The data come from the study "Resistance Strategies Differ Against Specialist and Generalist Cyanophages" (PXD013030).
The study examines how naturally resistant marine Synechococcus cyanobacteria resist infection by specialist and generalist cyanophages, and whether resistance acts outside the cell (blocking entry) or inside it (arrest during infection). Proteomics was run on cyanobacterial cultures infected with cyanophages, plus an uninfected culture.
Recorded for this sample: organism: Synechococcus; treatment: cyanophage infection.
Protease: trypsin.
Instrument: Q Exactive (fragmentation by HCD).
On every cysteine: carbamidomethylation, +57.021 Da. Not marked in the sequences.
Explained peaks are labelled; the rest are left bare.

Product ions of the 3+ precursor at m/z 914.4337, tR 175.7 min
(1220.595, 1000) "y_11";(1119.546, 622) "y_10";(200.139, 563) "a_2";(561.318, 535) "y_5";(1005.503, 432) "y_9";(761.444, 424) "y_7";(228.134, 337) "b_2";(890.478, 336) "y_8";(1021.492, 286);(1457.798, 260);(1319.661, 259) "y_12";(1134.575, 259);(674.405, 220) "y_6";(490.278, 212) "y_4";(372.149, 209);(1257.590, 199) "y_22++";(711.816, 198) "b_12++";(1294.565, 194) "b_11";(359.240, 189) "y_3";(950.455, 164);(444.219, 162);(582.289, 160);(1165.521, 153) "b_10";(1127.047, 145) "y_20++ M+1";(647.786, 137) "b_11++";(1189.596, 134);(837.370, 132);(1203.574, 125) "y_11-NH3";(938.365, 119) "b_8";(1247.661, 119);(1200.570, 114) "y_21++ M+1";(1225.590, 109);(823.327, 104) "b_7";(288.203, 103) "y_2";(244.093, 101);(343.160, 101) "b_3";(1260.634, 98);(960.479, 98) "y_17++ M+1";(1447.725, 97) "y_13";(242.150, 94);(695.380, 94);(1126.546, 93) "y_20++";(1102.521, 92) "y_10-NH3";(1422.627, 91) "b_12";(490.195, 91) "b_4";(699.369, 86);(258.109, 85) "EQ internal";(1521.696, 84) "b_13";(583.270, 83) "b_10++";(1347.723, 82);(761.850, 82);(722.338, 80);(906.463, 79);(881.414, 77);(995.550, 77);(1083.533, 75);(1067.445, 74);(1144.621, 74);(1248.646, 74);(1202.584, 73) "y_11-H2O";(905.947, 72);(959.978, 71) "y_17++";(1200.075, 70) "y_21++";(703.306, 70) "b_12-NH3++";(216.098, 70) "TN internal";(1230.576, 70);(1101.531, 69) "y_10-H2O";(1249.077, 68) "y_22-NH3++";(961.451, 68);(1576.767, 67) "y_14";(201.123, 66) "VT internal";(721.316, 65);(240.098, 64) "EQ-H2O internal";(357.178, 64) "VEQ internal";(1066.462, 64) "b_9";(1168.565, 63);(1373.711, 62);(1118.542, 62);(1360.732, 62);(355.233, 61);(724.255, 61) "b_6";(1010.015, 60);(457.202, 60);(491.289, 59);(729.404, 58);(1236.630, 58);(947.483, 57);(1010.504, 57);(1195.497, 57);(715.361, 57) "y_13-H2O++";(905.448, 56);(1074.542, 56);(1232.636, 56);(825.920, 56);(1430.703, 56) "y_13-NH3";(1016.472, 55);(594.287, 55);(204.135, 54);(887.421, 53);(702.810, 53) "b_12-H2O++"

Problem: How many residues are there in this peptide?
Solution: The peptide is 24 residues long.

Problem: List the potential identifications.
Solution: NLDM(ox)SM(ox)VDKVEQVTNDESIAMALR (near certain, 99%)

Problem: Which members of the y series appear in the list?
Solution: y2, y3, y4, y5, y6, y7, y8, y9, y10, y11, y12, y13, y14, y17, y20, y21 and y22.

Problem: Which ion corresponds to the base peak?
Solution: m/z 1220.595 is y_11: the last 11 residues (TNDESIAMALR), charge 1+.

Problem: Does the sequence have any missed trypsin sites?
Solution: The peptide has 1, after K9.

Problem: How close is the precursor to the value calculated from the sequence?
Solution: Compared with the calculated m/z (914.4312), the error amounts to +2.7 ppm.